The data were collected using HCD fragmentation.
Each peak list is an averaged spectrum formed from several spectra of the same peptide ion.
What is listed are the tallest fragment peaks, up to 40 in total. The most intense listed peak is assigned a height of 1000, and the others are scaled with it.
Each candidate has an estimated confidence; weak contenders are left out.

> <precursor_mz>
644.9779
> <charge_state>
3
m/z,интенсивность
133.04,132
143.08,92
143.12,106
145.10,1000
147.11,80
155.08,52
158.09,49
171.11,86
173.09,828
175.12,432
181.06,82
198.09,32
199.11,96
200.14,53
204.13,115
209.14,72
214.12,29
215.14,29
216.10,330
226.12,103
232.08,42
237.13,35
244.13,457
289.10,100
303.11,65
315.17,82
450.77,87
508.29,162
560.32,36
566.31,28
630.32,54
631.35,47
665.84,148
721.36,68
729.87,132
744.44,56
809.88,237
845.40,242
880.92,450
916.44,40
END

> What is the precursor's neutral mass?
From (m/z − 1.00728) × 3 we get 1931.912 Da.

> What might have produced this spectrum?
* TAAAC[Carbamidomethyl]QAEDDRLANSALR (0.99)

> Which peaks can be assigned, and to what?
immonium C(cam) = 133.04; int AA = 143.08; a2 = 145.10; b2-H2O = 155.08; y1-NH3 = 158.09; b2 = 173.09; y1 = 175.12; int AAA = 214.12; b3-H2O = 226.12; int AC[Carbamidomethyl] = 232.08; b3 = 244.13; int C[Carbamidomethyl]Q = 289.10; int AAC[Carbamidomethyl] = 303.11; b4 = 315.17; y8++ = 450.77; y9++ = 508.29; y5 = 560.32; y11++ = 630.32; y6 = 631.35; y12++ = 665.84; y13-NH3++ = 721.36; y13++ = 729.87; y7 = 744.44; y14++ = 809.88; y15++ = 845.40; y16++ = 880.92; y17++ = 916.44

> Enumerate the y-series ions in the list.
y1, y5, y6, y7, y8, y9, y11, y12, y13, y14, y15, y16 and y17.